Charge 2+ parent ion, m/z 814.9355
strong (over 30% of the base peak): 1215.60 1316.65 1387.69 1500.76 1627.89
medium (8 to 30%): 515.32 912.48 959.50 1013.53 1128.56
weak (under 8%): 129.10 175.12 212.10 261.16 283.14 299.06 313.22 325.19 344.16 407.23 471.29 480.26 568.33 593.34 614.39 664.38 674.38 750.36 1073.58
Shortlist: {"KLATSDTTFALAYAR": "99%"}
Modifications: none; Matched intensity: 72%; Bonds covered: 11 of 14; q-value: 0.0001; From protein: Uncharacterized protein (CHLRE_05g241950v5, A8I528); Residues whose order the peaks leave open: T8-F9, A12-A14
Fragment assignments: 1387.69 -> y13 | 1215.60 -> y11 | 1316.65 -> y12 | 1500.76 -> y14 | 1013.53 -> y9 | 1128.56 -> y10 | 912.48 -> y8 | 480.26 -> y4 | 664.38 -> y6 | 593.34 -> y5 | 175.12 -> y1 | 313.22 -> b3

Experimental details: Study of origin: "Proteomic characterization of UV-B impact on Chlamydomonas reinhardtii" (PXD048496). In terms of species, the sample is from Chlamydomonas reinhardtii. Recorded for this sample: material: cells, membrane-enriched pellet; treatment: control (UV-B blocked); time: 16 h; medium: High Salt Medium. Proteins were cut into peptides with trypsin. Spectrometer: Q Exactive HF.